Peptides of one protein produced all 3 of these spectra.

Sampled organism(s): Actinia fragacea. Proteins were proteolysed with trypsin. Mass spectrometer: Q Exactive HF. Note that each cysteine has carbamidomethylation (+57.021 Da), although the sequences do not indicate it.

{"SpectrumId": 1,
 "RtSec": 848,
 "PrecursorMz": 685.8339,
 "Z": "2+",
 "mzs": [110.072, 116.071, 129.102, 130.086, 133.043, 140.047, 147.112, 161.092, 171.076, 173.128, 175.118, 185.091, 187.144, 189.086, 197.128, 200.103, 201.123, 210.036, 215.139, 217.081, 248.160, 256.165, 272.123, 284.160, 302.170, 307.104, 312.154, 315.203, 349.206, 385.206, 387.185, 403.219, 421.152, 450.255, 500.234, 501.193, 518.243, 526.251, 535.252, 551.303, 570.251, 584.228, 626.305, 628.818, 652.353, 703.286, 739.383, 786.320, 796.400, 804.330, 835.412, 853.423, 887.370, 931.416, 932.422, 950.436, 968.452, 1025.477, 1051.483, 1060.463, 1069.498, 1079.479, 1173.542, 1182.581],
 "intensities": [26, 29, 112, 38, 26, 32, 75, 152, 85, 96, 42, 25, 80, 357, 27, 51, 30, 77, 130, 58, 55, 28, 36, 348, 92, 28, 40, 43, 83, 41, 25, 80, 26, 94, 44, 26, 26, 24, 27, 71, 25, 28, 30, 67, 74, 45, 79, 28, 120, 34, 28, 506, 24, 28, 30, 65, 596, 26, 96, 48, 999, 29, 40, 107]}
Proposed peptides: {"TSITDGGSTTTTTK": "99%"}
Marked peaks:
129.102	y1-18
130.086	y1-17
147.112	y1
161.092	a2
171.076	b2-18
173.128	int SI-28
187.144	int IT-28
189.086	b2
197.128	int IT-18
201.123	int SI
215.139	int IT
217.081	int TD
248.160	y2
284.160	b3-18
302.170	b3
349.206	y3
385.206	b4-18
387.185	int ITDG
403.219	b4
450.255	y4
500.234	b5-18
518.243	b5
526.251	y11-18^2
535.252	y11^2
551.303	y5
626.305	y13-18^2
652.353	y6
739.383	y7
796.400	y8
835.412	y9-18
853.423	y9
950.436	y10-18
968.452	y10
1051.483	y11-18
1069.498	y11
1182.581	y12

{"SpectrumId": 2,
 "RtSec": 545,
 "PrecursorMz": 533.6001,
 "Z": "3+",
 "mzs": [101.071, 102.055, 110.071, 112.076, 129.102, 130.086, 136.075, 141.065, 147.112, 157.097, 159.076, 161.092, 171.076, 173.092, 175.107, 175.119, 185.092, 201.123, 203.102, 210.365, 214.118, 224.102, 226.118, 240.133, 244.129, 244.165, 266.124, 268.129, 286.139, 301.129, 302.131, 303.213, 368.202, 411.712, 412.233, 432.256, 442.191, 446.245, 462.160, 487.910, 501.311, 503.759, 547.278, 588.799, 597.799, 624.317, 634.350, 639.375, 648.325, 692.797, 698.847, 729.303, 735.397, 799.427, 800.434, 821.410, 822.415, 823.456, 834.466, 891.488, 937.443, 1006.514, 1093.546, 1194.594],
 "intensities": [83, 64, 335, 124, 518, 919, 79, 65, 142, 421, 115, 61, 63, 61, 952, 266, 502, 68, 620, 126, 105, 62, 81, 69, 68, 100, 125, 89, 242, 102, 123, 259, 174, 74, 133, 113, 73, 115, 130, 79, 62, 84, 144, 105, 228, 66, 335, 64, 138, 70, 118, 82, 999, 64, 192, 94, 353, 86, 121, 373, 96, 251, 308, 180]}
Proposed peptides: {"TTTTTSDGVTTTEKR": "99%"}
Marked peaks:
102.055	imm E
129.102	int GV-28
157.097	int GV
175.107	a2
175.119	y1
185.092	b2-18
201.123	int VT
203.102	b2
286.139	b3-18
303.213	y2
368.202	y6^2
432.256	y3
446.245	y8^2
503.759	y9^2
547.278	y10^2
588.799	y11-18^2
597.799	y11^2
634.350	y5
648.325	y12^2
698.847	y13^2
735.397	y6
834.466	y7
891.488	y8
1006.514	y9
1093.546	y10
1194.594	y11

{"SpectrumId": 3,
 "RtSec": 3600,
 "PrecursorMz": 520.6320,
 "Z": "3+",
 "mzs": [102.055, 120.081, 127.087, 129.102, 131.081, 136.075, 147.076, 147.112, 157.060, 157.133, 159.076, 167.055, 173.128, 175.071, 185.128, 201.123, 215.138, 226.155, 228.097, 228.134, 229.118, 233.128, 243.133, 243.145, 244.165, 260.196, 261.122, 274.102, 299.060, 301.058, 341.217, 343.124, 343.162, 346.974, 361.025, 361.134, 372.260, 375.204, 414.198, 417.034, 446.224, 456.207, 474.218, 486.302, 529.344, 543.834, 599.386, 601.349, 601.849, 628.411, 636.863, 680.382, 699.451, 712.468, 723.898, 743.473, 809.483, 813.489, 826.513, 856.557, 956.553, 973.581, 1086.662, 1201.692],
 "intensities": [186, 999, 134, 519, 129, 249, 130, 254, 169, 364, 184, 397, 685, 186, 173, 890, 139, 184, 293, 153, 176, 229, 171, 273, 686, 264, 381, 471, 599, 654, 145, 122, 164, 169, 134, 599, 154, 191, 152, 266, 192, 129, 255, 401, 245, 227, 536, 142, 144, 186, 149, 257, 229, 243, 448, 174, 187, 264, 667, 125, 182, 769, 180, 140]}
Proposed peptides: {"ISSADLFNLINKPK": "99%"}
Marked peaks:
120.081	imm F
129.102	y1-18
131.081	int SA-28
147.076	int SS-28
147.112	y1
157.060	int SS-18
159.076	int SA
173.128	a2
175.071	int SS
201.123	b2
226.155	y2-18
228.134	int NL
229.118	int DL
243.145	int NK
244.165	y2
274.102	int SAD
341.217	int NLI
361.134	int SSAD
372.260	y3
375.204	int LFN
446.224	a5
456.207	b5-18
474.218	b5
486.302	y4
543.834	y9^2
599.386	y5
601.349	y10^2
601.849	y10^2 13C
636.863	y11^2
680.382	y12^2
712.468	y6
723.898	y13^2
809.483	y7-17
826.513	y7
956.553	y8-17
973.581	y8
1086.662	y9
1201.692	y10

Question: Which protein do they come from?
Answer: Microtubule-associated protein 1B-like (LOC116297751, A0A6P8IAZ9, Actinia tenebrosa).

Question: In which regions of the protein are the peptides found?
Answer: TTTTTSDGVTTTEKR (59-73), ISSADLFNLINKPK (483-496), TSITDGGSTTTTTK (694-707).

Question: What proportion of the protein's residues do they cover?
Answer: That is 43 of 908 residues, so 5%.